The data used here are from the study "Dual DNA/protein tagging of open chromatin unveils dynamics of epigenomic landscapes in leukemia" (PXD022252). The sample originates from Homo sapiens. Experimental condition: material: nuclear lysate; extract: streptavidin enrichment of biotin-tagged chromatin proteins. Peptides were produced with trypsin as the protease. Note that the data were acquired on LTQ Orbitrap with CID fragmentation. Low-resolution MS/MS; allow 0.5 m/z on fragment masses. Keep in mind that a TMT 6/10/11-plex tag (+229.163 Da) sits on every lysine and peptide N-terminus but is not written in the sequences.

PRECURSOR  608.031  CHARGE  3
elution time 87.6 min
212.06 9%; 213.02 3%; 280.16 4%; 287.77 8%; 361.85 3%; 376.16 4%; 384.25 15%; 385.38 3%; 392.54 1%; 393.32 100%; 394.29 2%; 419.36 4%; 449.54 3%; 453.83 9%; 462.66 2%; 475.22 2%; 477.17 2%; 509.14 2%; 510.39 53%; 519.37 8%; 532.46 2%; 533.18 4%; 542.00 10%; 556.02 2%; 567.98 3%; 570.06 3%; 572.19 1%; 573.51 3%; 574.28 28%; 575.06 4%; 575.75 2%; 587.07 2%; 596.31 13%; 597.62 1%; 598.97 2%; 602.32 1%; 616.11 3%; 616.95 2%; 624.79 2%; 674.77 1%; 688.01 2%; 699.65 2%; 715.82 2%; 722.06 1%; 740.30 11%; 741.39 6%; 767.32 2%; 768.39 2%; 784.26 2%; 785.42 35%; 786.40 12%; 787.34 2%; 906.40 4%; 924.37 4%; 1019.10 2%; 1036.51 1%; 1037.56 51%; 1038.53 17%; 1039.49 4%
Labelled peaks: y3++ at 287.77, y1 at 376.16, y5++ at 393.32, b6++ at 419.36, b7-H2O++ at 453.83, y2 at 477.17, b8-H2O++ at 510.39, b8++ at 519.37, y8++ at 542.00, b9++ at 567.98, y3 at 574.28, b10++ at 624.79, b5 or y12++ at 740.30, y5-H2O at 767.32, y5 at 785.42, y5 isotope at 786.40, b7-H2O at 906.40, b7 at 924.37, b8 at 1037.56, b8 isotope at 1038.53
Hits: {"NPVSLPSLPNPTK": 0.99}
Elemental formula: C77[13C]8H142N18[15N]2O23 | Monoisotopic mass: 1821.0766 Da | Explained intensity: 75% | Taxon: Homo sapiens | Order not shown by the fragments: N1-L5